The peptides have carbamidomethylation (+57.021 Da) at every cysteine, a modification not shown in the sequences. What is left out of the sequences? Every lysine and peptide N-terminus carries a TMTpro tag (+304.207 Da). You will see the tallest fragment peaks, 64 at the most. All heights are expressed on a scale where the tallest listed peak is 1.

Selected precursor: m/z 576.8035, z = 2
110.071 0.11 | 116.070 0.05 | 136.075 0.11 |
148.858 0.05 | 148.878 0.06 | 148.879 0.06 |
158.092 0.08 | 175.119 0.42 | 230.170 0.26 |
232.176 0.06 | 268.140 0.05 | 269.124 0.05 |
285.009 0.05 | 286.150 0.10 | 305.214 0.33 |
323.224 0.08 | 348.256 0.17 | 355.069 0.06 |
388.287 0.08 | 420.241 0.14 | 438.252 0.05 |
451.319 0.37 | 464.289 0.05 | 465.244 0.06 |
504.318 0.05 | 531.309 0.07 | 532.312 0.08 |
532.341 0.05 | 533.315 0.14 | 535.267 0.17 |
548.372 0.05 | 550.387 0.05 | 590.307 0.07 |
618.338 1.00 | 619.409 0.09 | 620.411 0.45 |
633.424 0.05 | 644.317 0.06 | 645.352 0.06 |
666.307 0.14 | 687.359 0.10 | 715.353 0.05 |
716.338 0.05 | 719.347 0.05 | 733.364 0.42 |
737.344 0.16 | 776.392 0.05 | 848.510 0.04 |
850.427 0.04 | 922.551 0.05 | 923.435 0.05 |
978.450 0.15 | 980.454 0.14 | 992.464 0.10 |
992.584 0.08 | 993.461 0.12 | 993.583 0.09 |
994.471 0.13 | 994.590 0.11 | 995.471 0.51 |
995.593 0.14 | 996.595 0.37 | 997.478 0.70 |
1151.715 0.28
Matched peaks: y1 +R at 175.119, y5 at 618.338, y6 +N(+0.98) at 733.364, b1 +D at 420.241, b2 +N(+0.98) at 535.267, b3 +M at 666.307, b4 +A at 737.344, b5 +L at 850.427, y1-NH3 at 158.092, y2-NH3 at 286.150, y6-NH3 at 716.338, whole tag at 305.214
Proposed peptide: DN(+0.98)MALQR
Chance of being right: 0.99
PTMs: deamidation on N2 | Mass error: -0.4 ppm | Matched intensity: 32% | Bond coverage: 6 of 6 | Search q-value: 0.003 | Organism: Mus musculus | Order taken from the database: none

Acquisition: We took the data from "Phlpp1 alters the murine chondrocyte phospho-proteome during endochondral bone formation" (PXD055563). The sample under study is from Mus musculus. Experimental condition: material: chondrocytes; extract: total protein (unenriched); fraction: 02. Protease for the digest: trypsin. The mass spectrometer was Orbitrap Fusion Lumos.